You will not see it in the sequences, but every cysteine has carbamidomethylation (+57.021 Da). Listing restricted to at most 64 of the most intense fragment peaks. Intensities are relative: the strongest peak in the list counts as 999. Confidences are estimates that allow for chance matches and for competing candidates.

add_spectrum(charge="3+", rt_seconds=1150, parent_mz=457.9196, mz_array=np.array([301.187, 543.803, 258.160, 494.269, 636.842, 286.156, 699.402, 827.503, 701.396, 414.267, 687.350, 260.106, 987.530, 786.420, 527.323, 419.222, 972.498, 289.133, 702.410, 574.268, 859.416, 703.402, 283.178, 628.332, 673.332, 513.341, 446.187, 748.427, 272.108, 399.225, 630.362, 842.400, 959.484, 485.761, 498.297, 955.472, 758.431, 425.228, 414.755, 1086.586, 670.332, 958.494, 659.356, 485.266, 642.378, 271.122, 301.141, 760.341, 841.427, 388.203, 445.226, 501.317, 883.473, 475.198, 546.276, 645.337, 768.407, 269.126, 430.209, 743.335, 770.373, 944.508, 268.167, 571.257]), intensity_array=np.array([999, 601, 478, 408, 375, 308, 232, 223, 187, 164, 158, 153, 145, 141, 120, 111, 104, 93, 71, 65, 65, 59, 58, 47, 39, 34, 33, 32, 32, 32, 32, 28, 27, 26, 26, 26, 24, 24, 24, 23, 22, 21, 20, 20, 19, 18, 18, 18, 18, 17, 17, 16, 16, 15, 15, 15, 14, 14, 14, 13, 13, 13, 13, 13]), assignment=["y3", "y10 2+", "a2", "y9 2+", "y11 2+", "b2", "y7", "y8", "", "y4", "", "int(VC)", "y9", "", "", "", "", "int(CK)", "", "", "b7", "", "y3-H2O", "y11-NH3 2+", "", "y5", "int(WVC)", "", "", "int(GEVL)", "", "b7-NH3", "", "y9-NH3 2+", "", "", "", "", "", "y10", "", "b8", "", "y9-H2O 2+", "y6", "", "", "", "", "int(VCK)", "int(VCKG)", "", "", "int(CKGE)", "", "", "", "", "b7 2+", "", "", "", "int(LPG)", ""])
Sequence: VWVCKGEVLPGK (high, 99%)
Formula: C63H102N16O16S
Monoisotopic mass: 1370.7380 Da
Precursor error: -0.8 ppm
Intensity explained: 75%
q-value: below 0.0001
Protein's organism: Myxococcus xanthus
Measured neutral mass: 1370.737 Da
Residues whose order the peaks leave open: P10-K12

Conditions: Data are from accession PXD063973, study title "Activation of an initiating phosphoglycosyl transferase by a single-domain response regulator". The sample was obtained from Myxococcus xanthus DK 1622. Recorded for this sample: strain: DK1622 background; material: cells. Digestion was done with trypsin. MS/MS on Orbitrap Exploris 480, fragmentation by HCD.